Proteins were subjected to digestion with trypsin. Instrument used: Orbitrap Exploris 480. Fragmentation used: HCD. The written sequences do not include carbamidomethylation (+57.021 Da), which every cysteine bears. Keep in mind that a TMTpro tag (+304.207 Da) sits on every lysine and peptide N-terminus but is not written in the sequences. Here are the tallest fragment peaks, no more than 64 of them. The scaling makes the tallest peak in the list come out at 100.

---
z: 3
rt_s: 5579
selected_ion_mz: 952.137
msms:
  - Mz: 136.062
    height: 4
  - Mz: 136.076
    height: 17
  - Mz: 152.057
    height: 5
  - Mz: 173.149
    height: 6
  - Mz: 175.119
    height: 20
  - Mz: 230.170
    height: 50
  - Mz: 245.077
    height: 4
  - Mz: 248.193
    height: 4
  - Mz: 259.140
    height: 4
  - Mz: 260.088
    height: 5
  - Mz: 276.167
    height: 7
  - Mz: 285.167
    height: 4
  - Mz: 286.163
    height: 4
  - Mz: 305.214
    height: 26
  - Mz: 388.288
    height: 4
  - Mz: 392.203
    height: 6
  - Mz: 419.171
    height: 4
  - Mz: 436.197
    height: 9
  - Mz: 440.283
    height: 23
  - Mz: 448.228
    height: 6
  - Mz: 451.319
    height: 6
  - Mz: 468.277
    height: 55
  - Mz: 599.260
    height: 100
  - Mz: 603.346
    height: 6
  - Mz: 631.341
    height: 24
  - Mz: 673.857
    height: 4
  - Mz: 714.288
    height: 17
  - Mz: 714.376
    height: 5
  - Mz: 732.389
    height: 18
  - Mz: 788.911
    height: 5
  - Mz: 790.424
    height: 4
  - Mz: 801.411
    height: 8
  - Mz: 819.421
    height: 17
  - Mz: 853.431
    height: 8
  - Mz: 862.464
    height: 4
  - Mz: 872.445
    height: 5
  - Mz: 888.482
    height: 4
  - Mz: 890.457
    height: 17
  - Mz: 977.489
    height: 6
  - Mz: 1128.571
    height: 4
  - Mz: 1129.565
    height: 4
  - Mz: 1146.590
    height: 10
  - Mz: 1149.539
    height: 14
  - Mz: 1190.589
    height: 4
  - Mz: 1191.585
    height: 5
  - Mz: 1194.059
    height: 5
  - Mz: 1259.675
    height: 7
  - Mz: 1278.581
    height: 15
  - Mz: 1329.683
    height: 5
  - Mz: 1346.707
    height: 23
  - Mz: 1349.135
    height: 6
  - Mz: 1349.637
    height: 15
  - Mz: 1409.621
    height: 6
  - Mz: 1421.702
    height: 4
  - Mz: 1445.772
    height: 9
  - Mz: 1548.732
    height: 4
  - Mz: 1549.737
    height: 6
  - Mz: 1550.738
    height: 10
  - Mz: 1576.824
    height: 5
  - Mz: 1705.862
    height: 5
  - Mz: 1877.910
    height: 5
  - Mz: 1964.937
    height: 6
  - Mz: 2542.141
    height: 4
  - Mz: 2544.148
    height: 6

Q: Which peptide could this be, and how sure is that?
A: YYTSASGDEMVSLKDYCTR
Estimated confidence: very high, 99%

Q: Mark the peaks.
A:
  599.26 y4
  468.28 b1
  305.21 cleaved tag
  631.34 b2
  440.28 a1
  1346.71 y8
  175.12 y1
  732.39 b3
  890.46 b5
  714.29 y5
  136.08 imm. Y
  819.42 b4
  1278.58 b9
  1149.54 b8
  1146.59 y6
  1445.77 y9
  436.20 y3
  853.43 y11++
  801.41 b4-H2O
  276.17 y2
  1259.68 y7
  977.49 b6
  603.35 a2
  1964.94 y14
  1409.62 b10
  1194.06 y18++
  1705.86 y11
  788.91 y10++
  714.38 b3-H2O
  872.45 b5-H2O
  260.09 internal SGD
  1329.68 y8-NH3
  1576.82 y10
  1877.91 y13
  673.86 y8++
  259.14 y2-NH3
  1129.57 y6-NH3
  419.17 y3-NH3
  862.46 a5
  245.08 internal DE
  1128.57 b15++

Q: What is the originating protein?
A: Heat shock protein HSP 90-alpha (HSP90AA1, P07900), residues 465 to 483.

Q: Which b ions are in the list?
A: b1, b2, b3, b4, b5, b6, b8, b9, b10 and b15.

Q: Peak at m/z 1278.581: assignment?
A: m/z 1278.581 is due to b9, that is, the first 9 residues (YYTSASGDE), charge 1+.

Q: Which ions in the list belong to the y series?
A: y1, y2, y3, y4, y5, y6, y7, y8, y9, y10, y11, y13, y14 and y18.